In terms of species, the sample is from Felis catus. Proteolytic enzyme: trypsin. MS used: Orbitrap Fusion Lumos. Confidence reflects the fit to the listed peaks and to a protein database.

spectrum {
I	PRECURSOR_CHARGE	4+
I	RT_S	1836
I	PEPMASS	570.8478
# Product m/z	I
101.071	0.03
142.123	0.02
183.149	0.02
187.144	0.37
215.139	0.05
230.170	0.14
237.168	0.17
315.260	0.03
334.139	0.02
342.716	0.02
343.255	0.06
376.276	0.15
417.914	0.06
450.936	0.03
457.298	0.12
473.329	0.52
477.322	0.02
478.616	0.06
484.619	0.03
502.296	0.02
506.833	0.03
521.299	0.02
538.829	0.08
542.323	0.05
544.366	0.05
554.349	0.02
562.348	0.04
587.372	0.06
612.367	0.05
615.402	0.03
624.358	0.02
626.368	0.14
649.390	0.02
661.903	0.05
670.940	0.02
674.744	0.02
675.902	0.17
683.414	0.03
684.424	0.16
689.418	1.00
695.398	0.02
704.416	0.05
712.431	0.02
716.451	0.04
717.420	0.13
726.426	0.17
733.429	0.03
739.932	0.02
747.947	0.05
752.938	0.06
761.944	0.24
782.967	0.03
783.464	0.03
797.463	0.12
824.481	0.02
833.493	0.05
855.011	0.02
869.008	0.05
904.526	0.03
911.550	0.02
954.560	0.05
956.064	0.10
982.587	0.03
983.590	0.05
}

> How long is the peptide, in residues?
17 residues in total.

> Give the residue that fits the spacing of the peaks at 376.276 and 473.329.
gap=97.053; residue=proline (P); residue mass=97.053

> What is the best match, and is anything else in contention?
TIPITREEK(tmt)PAVTAAPK(tmt)
Assignment confidence: 0.99

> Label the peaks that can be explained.
187.144 a2 | 215.139 b2 | 230.170 whole tag | 237.168 y2(2+) | 376.276 y1 | 473.329 y2 | 544.366 y3 | 615.402 y4 | 649.390 b9(2+) | 670.940 y9(2+) | 689.418 y15(3+) | 716.451 y5 | 733.429 b11(2+) | 782.967 b12(2+) | 783.464 b12(2+) 13C | 824.481 b13-H2O(2+) | 833.493 b13(2+) | 869.008 b14(2+) | 904.526 b15(2+)

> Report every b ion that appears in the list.
b2, b9, b11, b12, b13, b14 and b15.

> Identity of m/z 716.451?
For m/z 716.451, the assignment is y5: the last 5 residues (TAAPK), charge 1+.